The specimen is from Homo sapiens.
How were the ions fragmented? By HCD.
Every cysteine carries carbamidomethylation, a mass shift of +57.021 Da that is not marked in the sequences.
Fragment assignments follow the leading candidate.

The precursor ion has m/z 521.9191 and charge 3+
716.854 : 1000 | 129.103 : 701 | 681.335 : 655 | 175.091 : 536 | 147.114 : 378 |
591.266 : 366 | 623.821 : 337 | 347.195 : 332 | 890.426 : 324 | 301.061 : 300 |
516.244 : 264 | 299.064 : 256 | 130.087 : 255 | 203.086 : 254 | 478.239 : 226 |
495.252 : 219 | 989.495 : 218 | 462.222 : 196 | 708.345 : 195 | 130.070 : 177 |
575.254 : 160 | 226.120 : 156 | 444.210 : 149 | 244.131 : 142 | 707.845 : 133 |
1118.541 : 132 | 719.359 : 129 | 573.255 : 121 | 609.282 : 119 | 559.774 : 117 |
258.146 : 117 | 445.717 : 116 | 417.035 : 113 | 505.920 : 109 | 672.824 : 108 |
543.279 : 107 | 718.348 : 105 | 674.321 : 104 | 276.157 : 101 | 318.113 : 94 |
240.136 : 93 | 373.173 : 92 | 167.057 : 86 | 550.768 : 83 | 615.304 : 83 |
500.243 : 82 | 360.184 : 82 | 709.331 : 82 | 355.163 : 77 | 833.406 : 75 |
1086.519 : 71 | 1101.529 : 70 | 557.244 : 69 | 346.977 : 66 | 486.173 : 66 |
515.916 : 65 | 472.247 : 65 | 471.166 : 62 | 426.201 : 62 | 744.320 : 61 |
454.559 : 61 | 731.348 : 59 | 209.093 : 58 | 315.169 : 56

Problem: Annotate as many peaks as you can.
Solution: 147.114: y1+ +K, 276.157: y2+ +E, 347.195: y3+ +A, 462.222: y4+ +D, 591.266: y5+ +E, 719.359: y6+ +K, 360.184: y6++, 833.406: y7+ +N, 890.426: y8+ +G, 445.717: y8++, 989.495: y9+ +V, 495.252: y9++, 1118.541: y10+ +E, 559.774: y10++, 623.821: y11++ +K, 681.335: y12++ +D, 454.559: y12+++, 716.854: y13++ +A, 203.086: b2+ +MA, 318.113: b3+ +D, 575.254: b5+ +KE, 674.321: b6+ +V, 731.348: b7+ +G, 609.282: b11++, 129.103: y1-H2O+, 130.087: y1-NH3+, 258.146: y2-H2O+, 130.070: y2-NH3++, 444.210: y4-H2O+, 573.255: y5-H2O+, 550.768: y10-H2O++, 615.304: y11-NH3++, 672.824: y12-NH3++, 707.845: y13-H2O++, 708.345: y13-NH3++, 557.244: b5-H2O+, 478.239: b9-H2O++, 175.091: a2+, 515.916: p-H2O+++, 516.244: p-NH3+++, 244.131: internal DK, 315.169: internal ADK, 355.163: internal DKE-H2O, 373.173: internal DKE

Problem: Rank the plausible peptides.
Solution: MADKEVGNKEDAEK
ID confidence: confident